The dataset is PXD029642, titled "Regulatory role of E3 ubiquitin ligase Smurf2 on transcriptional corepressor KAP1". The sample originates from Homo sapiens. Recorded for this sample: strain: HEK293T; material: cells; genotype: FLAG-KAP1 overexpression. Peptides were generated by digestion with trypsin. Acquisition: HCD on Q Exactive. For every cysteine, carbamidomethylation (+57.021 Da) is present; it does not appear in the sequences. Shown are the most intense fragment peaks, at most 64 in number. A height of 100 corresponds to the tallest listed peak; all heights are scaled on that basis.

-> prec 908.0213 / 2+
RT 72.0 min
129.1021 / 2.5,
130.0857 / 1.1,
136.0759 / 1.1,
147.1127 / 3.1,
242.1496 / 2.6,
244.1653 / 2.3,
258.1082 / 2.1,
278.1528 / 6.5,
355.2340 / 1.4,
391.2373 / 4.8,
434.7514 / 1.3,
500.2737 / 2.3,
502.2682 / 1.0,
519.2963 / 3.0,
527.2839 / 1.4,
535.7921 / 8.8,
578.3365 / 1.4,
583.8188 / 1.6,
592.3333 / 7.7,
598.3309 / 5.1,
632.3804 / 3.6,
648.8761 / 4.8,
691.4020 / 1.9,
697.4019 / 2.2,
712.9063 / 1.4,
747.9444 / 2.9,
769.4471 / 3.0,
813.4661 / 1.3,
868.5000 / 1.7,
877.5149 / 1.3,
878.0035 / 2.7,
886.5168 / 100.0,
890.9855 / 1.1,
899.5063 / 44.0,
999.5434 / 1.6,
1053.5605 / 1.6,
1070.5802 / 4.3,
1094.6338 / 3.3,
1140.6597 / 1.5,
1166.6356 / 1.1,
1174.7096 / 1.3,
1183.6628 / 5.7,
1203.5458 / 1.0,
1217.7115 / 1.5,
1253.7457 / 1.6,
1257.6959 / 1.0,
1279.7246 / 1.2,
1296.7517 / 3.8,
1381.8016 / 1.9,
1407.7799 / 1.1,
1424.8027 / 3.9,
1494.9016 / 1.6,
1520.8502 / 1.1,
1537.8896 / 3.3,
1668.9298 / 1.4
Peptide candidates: {"RVQVDVK[Carbamyl]MAILQIMK": 0.90}
PTMs: carbamylation on K7 | Chemical formula: C79H143N23O21S2 | Explained intensity: 53% | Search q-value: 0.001 | Protein's organism: Homo sapiens | Residues whose order the peaks leave open: R1-D5
Peak annotations:
129.1021 / 2.5 <y1-H2O>,
130.0857 / 1.1 <y1-NH3>,
136.0759 / 1.1 <?>,
147.1127 / 3.1 <y1>,
242.1496 / 2.6 <internal-LQ>,
244.1653 / 2.3 <?>,
258.1082 / 2.1 <?>,
278.1528 / 6.5 <y2>,
355.2340 / 1.4 <internal-ILQ>,
391.2373 / 4.8 <y3>,
434.7514 / 1.3 <b7 2+>,
500.2737 / 2.3 <b8 2+>,
502.2682 / 1.0 <y4-NH3>,
519.2963 / 3.0 <y4>,
527.2839 / 1.4 <b9-NH3 2+>,
535.7921 / 8.8 <b9 2+>,
578.3365 / 1.4 <?>,
583.8188 / 1.6 <b10-NH3 2+>,
592.3333 / 7.7 <b10 2+>,
598.3309 / 5.1 <b5>,
632.3804 / 3.6 <y5>,
648.8761 / 4.8 <b11 2+>,
691.4020 / 1.9 <?>,
697.4019 / 2.2 <b6>,
712.9063 / 1.4 <b12 2+>,
747.9444 / 2.9 <?>,
769.4471 / 3.0 <b13 2+>,
813.4661 / 1.3 <?>,
868.5000 / 1.7 <b7>,
877.5149 / 1.3 <?>,
878.0035 / 2.7 <?>,
886.5168 / 100.0 <?>,
890.9855 / 1.1 <?>,
899.5063 / 44.0 <prec-NH3 2+>,
999.5434 / 1.6 <b8>,
1053.5605 / 1.6 <b9-NH3>,
1070.5802 / 4.3 <b9>,
1094.6338 / 3.3 <?>,
1140.6597 / 1.5 <?>,
1166.6356 / 1.1 <b10-NH3>,
1174.7096 / 1.3 <?>,
1183.6628 / 5.7 <b10>,
1203.5458 / 1.0 <?>,
1217.7115 / 1.5 <y10>,
1253.7457 / 1.6 <?>,
1257.6959 / 1.0 <?>,
1279.7246 / 1.2 <b11-NH3>,
1296.7517 / 3.8 <b11>,
1381.8016 / 1.9 <?>,
1407.7799 / 1.1 <b12-NH3>,
1424.8027 / 3.9 <b12>,
1494.9016 / 1.6 <?>,
1520.8502 / 1.1 <b13-NH3>,
1537.8896 / 3.3 <b13>,
1668.9298 / 1.4 <b14>